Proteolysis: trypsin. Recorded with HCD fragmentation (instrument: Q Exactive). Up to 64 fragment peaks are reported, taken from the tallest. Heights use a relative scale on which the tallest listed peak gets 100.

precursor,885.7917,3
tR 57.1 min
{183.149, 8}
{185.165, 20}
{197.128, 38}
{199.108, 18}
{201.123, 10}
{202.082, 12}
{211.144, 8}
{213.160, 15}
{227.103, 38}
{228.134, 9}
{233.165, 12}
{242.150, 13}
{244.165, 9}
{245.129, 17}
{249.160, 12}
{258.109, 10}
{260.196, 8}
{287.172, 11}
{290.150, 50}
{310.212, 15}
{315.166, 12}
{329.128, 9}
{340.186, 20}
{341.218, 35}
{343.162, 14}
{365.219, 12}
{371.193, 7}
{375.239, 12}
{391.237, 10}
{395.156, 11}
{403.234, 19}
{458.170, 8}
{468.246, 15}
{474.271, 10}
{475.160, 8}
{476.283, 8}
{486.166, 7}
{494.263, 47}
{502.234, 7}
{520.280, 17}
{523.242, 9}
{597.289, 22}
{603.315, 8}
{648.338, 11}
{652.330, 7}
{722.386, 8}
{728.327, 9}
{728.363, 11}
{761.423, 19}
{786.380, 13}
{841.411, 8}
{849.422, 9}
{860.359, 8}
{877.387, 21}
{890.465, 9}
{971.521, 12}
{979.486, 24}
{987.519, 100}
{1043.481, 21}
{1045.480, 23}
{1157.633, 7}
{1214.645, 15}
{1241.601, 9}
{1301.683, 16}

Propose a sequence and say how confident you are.
AAFIAENC(cam)PAPVLSGGLPELQEMLK
Assignment confidence: almost certain, 99%

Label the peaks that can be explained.
| m/z | ion |
|---|---|
| 987.52 | y8 |
| 290.15 | b3 |
| 494.26 | y8²⁺ |
| 1045.48 | b10 |
| 597.29 | int(PELQE) |
| 877.39 | b8 |
| 340.19 | int(LPE) |
| 761.42 | y6 |
| 403.23 | b4 |
| 520.28 | y4 |
| 1301.68 | y12 |
| 310.21 | int(PVL) |
| 1214.65 | y11 |
| 468.25 | int(PELQ) |
| 202.08 | int(SGG) |
| 375.24 | a4 |
| 365.22 | int(PAPV) |
| 315.17 | int(LSGG) |
| 648.34 | y5 |
| 391.24 | y3 |
| 474.27 | b5 |
| 228.13 | int(GGL) |
| 728.33 | int(PELQEM) |
| 1241.60 | b12 |
| 329.13 | int(C(cam)PA) |
| 890.47 | y7 |
| 603.32 | b6 |
| 860.36 | b8-NH3 |
| 260.20 | y2 |
| 475.16 | int(AENC(cam)) |
| 502.23 | int(LQEM) |
| 1157.63 | y10 |
| 371.19 | int(ELQ) |